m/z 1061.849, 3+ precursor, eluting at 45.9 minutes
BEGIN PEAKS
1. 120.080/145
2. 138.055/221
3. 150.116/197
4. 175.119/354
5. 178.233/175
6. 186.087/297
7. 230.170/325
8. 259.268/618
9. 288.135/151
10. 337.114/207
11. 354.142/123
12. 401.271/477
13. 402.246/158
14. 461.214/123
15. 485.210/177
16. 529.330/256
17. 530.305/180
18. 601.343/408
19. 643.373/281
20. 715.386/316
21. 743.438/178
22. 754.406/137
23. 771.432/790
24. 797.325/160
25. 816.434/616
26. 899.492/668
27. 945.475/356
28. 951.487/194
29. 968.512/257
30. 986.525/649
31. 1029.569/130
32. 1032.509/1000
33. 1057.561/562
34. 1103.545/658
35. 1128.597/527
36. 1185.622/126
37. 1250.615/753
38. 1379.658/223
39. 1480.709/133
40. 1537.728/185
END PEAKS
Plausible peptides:
  (tmt)-KQNQQSASGQGQFGTEFASETNVQQVR 50%
  (tmt)-GDSFGTTYNITLTGTNSDGVTRTQEYR 10%
Fragment annotation under the best match:
m/z 175.119: y1
m/z 230.170: cleaved tag
m/z 530.305: y4
m/z 402.246: y3
m/z 120.080: immonium F

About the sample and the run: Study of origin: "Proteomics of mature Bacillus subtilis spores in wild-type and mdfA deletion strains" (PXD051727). Organism(s): Bacillus subtilis PY79. Sample conditions: strain: PY79; material: mature spores; extract: high pH reversed-phase peptide fraction; fraction: 2. The digesting enzyme was trypsin. The instrument was Orbitrap Fusion.